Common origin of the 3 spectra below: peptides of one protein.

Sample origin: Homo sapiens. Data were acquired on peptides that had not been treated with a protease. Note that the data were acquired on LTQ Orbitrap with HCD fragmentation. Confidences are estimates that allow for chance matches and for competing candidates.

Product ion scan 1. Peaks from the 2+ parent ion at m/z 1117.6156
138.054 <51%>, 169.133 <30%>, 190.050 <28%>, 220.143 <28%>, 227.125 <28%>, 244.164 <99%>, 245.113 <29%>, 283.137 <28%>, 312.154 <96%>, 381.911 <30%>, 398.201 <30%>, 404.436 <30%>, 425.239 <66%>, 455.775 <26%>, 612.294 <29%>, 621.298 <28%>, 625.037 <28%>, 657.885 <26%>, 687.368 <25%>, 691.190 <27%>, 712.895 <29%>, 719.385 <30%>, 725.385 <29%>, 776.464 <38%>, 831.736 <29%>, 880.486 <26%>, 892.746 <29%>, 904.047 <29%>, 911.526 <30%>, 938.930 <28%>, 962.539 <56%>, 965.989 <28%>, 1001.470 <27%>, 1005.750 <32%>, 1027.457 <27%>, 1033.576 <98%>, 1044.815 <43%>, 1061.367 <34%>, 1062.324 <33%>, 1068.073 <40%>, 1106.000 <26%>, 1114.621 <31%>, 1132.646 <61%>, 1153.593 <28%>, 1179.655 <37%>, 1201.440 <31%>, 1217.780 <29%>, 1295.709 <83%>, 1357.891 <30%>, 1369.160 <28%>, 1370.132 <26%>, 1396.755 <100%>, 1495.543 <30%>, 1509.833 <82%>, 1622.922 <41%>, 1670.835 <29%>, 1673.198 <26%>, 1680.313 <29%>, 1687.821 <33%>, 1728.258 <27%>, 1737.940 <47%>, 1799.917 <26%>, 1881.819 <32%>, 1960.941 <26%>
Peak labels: [(244.164, "y(2) +PK"), (776.464, "y(7)"), (962.539, "y(8) +W"), (1033.576, "y(9) +A"), (1132.646, "y(10) +V"), (1295.709, "y(11) +Y"), (1396.755, "y(12) +T"), (1509.833, "y(13) +L"), (1622.922, "y(14) +I"), (1737.940, "y(15) +D"), (1068.073, "y(19)²⁺"), (398.201, "b(4)"), (612.294, "b(6) +VD"), (725.385, "b(7) +I"), (283.137, "b(3)-H2O"), (312.154, "int(PVD)"), (425.239, "int(PVDI)")]
Best match: VSNPVDILTYVAWKISGFPK
Conf.: confident, 99%

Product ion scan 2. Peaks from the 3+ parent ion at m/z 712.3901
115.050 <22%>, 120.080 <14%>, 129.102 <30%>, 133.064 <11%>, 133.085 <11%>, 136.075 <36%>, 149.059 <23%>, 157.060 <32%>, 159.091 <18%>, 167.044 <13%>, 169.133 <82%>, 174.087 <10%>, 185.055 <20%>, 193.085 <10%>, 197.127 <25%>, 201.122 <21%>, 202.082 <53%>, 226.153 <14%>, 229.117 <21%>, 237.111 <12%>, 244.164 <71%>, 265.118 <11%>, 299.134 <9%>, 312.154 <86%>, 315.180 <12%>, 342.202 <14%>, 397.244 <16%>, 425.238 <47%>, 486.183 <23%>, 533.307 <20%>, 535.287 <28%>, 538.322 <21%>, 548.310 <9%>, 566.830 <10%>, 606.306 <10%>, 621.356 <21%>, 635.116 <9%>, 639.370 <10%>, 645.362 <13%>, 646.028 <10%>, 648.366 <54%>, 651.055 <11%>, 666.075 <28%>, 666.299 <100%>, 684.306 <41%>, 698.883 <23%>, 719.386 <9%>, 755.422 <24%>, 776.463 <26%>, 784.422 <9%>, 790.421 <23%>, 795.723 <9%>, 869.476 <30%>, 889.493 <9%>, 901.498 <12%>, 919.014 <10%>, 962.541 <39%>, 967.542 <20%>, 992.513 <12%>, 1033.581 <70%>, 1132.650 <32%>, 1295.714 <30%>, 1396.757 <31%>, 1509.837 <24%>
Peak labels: [(244.164, "y(2) +PK"), (535.287, "y(5) +SGF"), (648.366, "y(6) +I"), (776.463, "y(7) +K"), (962.541, "y(8) +W"), (1033.581, "y(9) +A"), (1132.650, "y(10) +V"), (566.830, "y(10)²⁺"), (1295.714, "y(11) +Y"), (1396.757, "y(12) +T"), (698.883, "y(12)²⁺"), (1509.837, "y(13) +L"), (755.422, "y(13)²⁺"), (869.476, "y(15)²⁺ +DI"), (919.014, "y(16)²⁺ +V"), (967.542, "y(17)²⁺ +P"), (645.362, "y(17)³⁺"), (202.082, "b(2) +SN"), (299.134, "b(3) +P"), (129.102, "y(1)-H2O"), (226.153, "y(2)-H2O"), (185.055, "b(2)-NH3"), (174.087, "a(2)"), (169.133, "int(PV-CO)"), (197.127, "int(PV)"), (201.122, "int(IS)"), (229.117, "int(DI)"), (265.118, "int(TY)"), (312.154, "int(PVD)"), (315.180, "int(WK)"), (342.202, "int(DIL)"), (425.238, "int(PVDI)"), (538.322, "int(PVDIL)"), (639.370, "int(PVDILT)"), (120.080, "imm. F"), (136.075, "imm. Y"), (159.091, "imm. W")]
Best match: SNPVDILTYVAWKISGFPK
Conf.: confident, 99%

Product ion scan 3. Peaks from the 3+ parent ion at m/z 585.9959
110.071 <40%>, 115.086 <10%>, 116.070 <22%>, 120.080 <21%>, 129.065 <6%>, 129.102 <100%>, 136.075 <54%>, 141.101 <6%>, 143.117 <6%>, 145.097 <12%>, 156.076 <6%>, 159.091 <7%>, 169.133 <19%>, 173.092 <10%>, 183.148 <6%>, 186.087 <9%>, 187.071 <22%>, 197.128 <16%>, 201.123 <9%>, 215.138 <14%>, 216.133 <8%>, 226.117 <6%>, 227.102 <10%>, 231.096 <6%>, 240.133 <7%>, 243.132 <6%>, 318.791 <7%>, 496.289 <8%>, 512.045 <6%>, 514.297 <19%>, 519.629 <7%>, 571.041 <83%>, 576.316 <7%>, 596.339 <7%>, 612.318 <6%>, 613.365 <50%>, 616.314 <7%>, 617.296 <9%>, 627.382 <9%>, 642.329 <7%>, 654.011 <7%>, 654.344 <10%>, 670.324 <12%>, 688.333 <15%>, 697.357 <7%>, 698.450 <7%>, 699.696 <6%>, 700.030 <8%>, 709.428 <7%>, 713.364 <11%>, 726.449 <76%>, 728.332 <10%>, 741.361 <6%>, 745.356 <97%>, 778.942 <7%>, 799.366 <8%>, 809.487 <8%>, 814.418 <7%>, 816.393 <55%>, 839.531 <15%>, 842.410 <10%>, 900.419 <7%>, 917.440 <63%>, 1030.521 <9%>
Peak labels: [(617.296, "y(5)"), (688.333, "y(6) +A"), (745.356, "y(7) +G"), (816.393, "y(8) +A"), (917.440, "y(9) +T"), (1030.521, "y(10) +I"), (186.087, "b(2) +AN"), (514.297, "b(5) +SKL"), (613.365, "b(6) +V"), (726.449, "b(7) +I"), (839.531, "b(8) +I"), (187.071, "y(2)-H2O"), (670.324, "y(6)-H2O"), (728.332, "y(7)-NH3"), (799.366, "y(8)-NH3"), (900.419, "y(9)-NH3"), (496.289, "b(5)-H2O"), (596.339, "b(6)-NH3"), (709.428, "b(7)-NH3"), (698.450, "a(7)"), (129.065, "int(AG)"), (145.097, "int(TA-CO)"), (173.092, "int(TA)"), (197.128, "int(IT-H2O)"), (215.138, "int(IT)"), (216.133, "int(SK)")]
Best match: ANSKLVIITAGARQQEG
Conf.: confident, 99%

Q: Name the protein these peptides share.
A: L-lactate dehydrogenase A chain (LDHA, P00338).

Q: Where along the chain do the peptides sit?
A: ANSKLVIITAGARQQEG (87-103), VSNPVDILTYVAWKISGFPK (136-155), SNPVDILTYVAWKISGFPK (137-155).

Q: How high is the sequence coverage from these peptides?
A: The coverage comes to 37 of 332 residues, or 11%.